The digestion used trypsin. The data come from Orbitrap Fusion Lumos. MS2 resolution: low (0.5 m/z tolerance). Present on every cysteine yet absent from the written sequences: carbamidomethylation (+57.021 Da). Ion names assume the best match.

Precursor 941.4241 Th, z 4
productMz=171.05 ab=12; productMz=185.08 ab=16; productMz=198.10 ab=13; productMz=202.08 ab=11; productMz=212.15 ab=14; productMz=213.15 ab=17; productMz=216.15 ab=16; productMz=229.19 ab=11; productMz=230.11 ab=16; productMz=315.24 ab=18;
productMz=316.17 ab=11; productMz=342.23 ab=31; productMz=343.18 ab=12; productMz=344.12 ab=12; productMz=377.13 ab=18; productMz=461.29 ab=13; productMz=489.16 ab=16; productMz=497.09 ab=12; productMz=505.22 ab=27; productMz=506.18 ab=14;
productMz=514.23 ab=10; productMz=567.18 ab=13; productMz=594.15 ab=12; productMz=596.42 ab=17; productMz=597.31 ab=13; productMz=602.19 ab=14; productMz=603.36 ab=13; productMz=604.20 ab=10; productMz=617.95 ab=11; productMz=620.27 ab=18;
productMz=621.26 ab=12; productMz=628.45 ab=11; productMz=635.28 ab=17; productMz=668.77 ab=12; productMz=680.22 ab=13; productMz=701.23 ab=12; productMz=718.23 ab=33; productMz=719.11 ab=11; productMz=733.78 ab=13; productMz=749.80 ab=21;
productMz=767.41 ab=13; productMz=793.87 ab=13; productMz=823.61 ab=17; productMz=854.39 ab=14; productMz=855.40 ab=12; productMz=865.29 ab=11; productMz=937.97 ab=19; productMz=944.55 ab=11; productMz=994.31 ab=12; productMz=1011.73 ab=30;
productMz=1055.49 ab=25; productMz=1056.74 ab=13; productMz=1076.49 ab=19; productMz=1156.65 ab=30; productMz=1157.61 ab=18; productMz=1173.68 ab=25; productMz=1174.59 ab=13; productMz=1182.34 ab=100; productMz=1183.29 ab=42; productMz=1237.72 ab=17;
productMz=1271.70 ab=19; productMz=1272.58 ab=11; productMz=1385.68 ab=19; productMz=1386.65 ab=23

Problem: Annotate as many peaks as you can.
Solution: 505.22: y4 | 620.27: y5 +D | 767.41: y6 +F | 854.39: y7 +S | 1055.49: y9 +SN | 1156.65: y10 +T | 1271.70: y11 +D | 1385.68: y12 +N | 823.61: y14 2+ +FL | 937.97: y16 2+ +ND | 1011.73: y17 2+ +F | 1182.34: y20 2+ +PDE | 514.23: b5 | 944.55: b9 | 497.09: b5-NH3 | 1157.61: y10 isotope

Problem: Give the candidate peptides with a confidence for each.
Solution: GNNNNSIDDINTQPDEFNDFLNDTSNSFDTTRK
P(correct): 0.99
Close rivals: n/a